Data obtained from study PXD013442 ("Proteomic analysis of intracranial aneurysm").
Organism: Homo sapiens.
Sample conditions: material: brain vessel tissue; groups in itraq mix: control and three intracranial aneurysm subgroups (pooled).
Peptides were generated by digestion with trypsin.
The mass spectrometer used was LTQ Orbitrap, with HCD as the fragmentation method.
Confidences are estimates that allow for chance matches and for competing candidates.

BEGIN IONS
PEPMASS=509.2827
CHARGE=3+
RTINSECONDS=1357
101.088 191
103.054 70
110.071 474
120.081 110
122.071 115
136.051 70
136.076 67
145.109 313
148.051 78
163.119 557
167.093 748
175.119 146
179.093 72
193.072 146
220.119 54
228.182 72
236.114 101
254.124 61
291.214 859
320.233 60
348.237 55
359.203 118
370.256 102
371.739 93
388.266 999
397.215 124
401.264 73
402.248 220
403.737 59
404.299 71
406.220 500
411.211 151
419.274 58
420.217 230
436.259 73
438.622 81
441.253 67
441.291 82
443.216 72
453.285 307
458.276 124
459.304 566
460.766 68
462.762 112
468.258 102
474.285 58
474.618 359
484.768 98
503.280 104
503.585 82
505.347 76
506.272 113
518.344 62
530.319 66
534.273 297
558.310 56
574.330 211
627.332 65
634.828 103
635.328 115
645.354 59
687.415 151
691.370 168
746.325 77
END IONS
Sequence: (+144.10)-IYHSH(+57.02)IDAPK(+144.10) (highly likely)
Monoisotopic mass: 1524.8292 Da
Precursor mass error: -1.9 ppm
Share of listed intensity explained: 46%
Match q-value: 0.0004
Species: Homo sapiens
Observed mass: 1524.826 Da
Fragment assignments: 291.214 (y1); 388.266 (y2); 459.304 (y3); 574.330 (y4); 687.415 (y5); 441.253 (y6^2); 484.768 (y7^2); 634.828 (y9^2); 558.310 (b3); 420.217 (b5^2); 534.273 (b7^2); 370.256 (y2-H2O); 441.291 (y3-H2O); 627.332 (b4-H2O); 411.211 (b5-H2O^2); 530.319 (a3); 503.280 (p-H2O^3); 110.071 (imm H); 136.076 (imm Y); 145.109 (cleaved tag); 635.328 (y9^2 M+1)